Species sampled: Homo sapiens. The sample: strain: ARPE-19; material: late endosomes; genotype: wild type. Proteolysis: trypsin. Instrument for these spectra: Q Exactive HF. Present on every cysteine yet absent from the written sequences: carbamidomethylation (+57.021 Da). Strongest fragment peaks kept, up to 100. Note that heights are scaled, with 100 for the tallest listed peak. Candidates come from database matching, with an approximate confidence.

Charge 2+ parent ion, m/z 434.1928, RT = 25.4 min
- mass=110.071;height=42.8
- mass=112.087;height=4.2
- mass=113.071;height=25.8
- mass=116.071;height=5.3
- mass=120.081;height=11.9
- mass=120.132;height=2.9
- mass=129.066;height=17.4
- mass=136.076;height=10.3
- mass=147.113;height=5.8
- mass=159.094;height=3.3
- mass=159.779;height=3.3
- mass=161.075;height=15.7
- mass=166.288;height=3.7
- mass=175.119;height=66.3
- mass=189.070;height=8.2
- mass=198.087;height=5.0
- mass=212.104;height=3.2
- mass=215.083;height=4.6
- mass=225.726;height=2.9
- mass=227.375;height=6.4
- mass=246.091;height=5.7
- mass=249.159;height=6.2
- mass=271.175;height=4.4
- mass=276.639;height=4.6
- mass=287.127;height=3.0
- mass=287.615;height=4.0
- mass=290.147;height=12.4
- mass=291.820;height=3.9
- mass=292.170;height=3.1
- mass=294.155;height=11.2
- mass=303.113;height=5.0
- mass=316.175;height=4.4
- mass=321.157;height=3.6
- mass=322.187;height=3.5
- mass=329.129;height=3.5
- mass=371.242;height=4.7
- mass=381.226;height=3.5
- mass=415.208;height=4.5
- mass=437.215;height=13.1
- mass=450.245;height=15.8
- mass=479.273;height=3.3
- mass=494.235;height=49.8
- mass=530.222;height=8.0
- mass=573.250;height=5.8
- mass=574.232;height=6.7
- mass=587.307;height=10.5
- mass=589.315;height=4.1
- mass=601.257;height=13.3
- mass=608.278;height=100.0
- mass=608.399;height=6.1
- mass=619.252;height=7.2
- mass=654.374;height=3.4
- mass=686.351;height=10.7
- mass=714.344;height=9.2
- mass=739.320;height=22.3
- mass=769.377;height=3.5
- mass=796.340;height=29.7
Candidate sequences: {"AGMNGFDR": 0.99}
Chemical formula: C35H54N12O12S | Calculated monoisotopic mass: 866.3705 Da | Intensity explained: 55% | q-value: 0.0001 | Source protein: Very low-density lipoprotein receptor (VLDLR, P98155) | Protein positions: 584-591 | Species: Homo sapiens | Neutral mass: 866.371 Da
Peak annotations:
- y1 +R, 175.119
- y2 +D, 290.147
- y3 +F, 437.215
- y4 +G, 494.235
- y5 +N, 608.278
- y6 +M, 739.320
- y7 +G, 796.340
- b2 +AG, 129.066
- int GM-CO, 161.075
- int GM, 189.070
- int MN, 246.091
- int GMN, 303.113
- immonium R-NH3, 112.087
- immonium F, 120.081